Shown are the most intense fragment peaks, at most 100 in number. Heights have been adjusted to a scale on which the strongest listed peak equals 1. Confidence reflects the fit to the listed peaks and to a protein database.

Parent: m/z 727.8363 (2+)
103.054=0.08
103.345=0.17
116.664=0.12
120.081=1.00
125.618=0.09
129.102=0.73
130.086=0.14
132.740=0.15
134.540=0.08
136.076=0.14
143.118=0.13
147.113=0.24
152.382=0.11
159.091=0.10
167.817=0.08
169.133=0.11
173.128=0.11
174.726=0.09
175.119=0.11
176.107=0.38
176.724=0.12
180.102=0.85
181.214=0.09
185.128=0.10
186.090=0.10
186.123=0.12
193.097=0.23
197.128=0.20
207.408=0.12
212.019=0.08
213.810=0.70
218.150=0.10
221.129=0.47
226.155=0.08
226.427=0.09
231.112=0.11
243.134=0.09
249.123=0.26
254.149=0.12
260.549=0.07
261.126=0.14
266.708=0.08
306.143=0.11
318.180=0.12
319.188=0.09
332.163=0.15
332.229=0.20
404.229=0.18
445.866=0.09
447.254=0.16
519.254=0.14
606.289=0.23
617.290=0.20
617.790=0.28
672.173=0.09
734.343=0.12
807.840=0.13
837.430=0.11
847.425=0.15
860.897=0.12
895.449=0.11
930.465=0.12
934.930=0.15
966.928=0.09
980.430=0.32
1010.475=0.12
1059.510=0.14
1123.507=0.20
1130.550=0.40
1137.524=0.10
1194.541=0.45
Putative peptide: LM[Oxidation]AEM[Oxidation]LQSDWAK
Match probability: 99%
Explained intensity: 29%
Bond coverage: 9 of 11
Precursor neutral mass: 1453.658 Da
Order not shown by the fragments: L1-M2, E4-M5
Ion assignments: 147.113 y1, 218.150 y2, 404.229 y3, 519.254 y4, 606.289 y5, 734.343 y6, 847.425 y7, 1123.507 y9, 1194.541 y10, 261.126 b2, 332.163 b3, 129.102 y1-H2O, 130.086 y1-NH3, 930.465 y8-CH4SO, 1059.510 y9-CH4SO, 1130.550 y10-CH4SO, 197.128 b2-CH4SO, 159.091 immonium W

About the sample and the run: Proteolytic enzyme: trypsin. Spectra were acquired on Q Exactive HF.